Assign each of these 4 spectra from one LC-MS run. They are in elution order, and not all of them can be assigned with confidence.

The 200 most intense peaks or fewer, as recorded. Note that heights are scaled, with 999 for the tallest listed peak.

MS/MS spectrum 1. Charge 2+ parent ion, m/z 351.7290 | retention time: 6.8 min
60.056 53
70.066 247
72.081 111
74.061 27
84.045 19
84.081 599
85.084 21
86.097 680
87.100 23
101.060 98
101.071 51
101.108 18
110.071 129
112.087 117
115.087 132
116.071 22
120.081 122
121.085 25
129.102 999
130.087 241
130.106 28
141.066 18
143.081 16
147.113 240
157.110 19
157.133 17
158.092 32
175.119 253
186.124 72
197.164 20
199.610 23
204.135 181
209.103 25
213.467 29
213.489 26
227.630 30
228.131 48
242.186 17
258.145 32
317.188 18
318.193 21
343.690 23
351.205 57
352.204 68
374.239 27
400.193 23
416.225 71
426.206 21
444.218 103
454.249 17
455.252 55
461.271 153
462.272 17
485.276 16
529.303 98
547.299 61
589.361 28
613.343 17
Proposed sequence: LKSGLGK
Certainty: probable, 85%
Not ruled out: none of these, unlikely, 15%
Modifications: none | Elemental formula: C31H59N9O9 | Calculated monoisotopic mass: 701.4436 Da | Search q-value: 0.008 | Observed mass: 701.443 Da | Order taken from the database: G4-L5
Peak annotations:
imm(K-NH3)	84.081
imm(K-NH3) isotope	85.084
imm(L/I)	86.097
imm(L/I) isotope	87.100
imm(K)	101.108
y1-H2O	129.102
y1-NH3	130.087
y1-H2O isotope	130.106
y1	147.113
y2-H2O	186.124
y2	204.135
b2	242.186
internal SGL	258.145
y4	374.239
y5	461.271
y5 isotope	462.272
y6	589.361

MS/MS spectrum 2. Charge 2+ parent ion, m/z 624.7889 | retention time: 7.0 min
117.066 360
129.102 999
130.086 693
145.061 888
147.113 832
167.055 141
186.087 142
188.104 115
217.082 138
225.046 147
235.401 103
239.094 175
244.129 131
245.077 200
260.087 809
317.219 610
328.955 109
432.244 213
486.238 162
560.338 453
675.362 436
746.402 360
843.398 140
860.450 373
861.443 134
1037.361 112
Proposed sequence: SNDDAADKDGLK
Certainty: probable, 95%
Not ruled out: n/a
Modifications: none | Elemental formula: C49H81N15O23 | Calculated monoisotopic mass: 1247.5630 Da | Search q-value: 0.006 | Observed mass: 1247.563 Da | Order taken from the database: S1-A5, G10-L11
Peak annotations:
y1-H2O	129.102
y1-NH3	130.086
y1	147.113
internal DK	244.129
y3	317.219
y4	432.244
y5	560.338
y6	675.362
y7	746.402

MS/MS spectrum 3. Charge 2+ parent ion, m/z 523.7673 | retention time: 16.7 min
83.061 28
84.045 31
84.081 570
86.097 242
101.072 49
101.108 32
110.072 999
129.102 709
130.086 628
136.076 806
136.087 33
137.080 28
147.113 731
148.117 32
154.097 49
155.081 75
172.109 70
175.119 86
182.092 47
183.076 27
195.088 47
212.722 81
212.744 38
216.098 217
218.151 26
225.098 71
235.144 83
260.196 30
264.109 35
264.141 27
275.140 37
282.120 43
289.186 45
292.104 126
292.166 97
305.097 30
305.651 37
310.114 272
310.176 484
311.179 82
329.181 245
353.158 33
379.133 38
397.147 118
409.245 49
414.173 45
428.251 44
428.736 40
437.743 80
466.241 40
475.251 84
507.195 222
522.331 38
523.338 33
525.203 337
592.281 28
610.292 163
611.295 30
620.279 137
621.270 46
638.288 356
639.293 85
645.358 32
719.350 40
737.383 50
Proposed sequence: DGHSQLVYK
Certainty: probable, 90%
Not ruled out: n/a
Modifications: none | Elemental formula: C46H71N13O15 | Calculated monoisotopic mass: 1045.5193 Da | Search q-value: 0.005 | Observed mass: 1045.520 Da | Order taken from the database: D1-G2, Q5-L6
Peak annotations:
imm(Q-NH3)	84.045
imm(K-NH3)	84.081
imm(L/I)	86.097
imm(Q)	101.072
imm(K)	101.108
imm(H)	110.072
y1-H2O	129.102
y1-NH3	130.086
imm(Y)	136.076
imm(Y) isotope	137.080
y1	147.113
y1 isotope	148.117
internal GH	195.088
internal SQ	216.098
internal HS	225.098
a3	282.120
b3-H2O	292.104
y2-H2O	292.166
b3	310.114
y2	310.176
y2 isotope	311.179
internal SQL	329.181
internal HSQ	353.158
b4-H2O	379.133
b4	397.147
y3	409.245
internal SQLV	428.251
y7-H2O++	428.736
y7++	437.743
internal HSQL	466.241
b5-H2O	507.195
a6	610.292
a6 isotope	611.295
b6-H2O	620.279
b6	638.288
b6 isotope	639.293
b7-H2O	719.350

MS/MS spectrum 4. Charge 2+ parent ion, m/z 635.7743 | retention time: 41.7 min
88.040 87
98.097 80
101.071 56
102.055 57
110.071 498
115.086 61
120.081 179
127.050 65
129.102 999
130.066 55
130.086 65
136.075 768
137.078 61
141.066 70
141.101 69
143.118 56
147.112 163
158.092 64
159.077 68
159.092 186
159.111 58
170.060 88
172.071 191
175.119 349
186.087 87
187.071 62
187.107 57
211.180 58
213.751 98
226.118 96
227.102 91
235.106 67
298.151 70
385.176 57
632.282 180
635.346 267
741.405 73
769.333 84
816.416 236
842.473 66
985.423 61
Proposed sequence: none found
Observed mass: 1269.534 Da

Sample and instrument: The analysed material came from Hyphomicrobium sp. MC8b. Sample details: strain: MC8b; material: cells; medium: mineral minimal medium; time: exponential phase; genome: PRJEB40967. The sample was digested using trypsin. These spectra were measured on Q Exactive HF.